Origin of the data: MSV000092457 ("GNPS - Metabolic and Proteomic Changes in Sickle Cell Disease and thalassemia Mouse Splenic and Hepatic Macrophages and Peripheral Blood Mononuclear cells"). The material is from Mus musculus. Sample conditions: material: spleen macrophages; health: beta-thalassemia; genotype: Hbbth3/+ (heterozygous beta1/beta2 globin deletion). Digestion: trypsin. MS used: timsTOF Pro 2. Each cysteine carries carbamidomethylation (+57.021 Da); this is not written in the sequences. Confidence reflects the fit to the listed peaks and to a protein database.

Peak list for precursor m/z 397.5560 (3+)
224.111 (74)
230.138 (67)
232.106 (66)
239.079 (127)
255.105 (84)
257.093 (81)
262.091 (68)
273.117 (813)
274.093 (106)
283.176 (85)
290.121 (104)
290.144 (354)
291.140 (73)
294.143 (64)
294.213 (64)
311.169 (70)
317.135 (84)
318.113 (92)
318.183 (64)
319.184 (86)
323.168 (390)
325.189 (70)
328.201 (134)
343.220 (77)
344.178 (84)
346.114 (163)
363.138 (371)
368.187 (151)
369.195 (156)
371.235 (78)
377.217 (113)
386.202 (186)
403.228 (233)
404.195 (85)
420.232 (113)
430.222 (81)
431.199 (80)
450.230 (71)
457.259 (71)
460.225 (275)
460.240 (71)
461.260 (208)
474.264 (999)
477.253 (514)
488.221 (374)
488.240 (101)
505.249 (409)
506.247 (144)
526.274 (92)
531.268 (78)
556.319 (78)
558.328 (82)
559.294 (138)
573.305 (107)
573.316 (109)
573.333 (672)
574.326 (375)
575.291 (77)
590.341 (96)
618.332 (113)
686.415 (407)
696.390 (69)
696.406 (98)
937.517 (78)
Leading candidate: GIT[-18.0106]NHLVAIDR [high]
Theoretical neutral mass: 1189.6568 Da
Intensity explained: 49%
Protein: Macrophage-expressed gene 1 protein (Mpeg1, A1L314)
Location: 295-305
Taxon: Mus musculus
Neutral mass: 1189.646 Da
Labelled peaks: 273.117 is y2-NH3 | 290.144 is y2 | 311.169 is IT[-18.0106]N internal | 368.187 is b4 | 386.202 is y3-NH3 | 403.228 is y3 | 474.264 is y4 | 477.253 is a5 | 488.221 is b5-NH3 | 505.249 is b5 | 573.333 is y5 | 590.341 is a6 | 618.332 is b6 | 686.415 is y6 | 937.517 is y8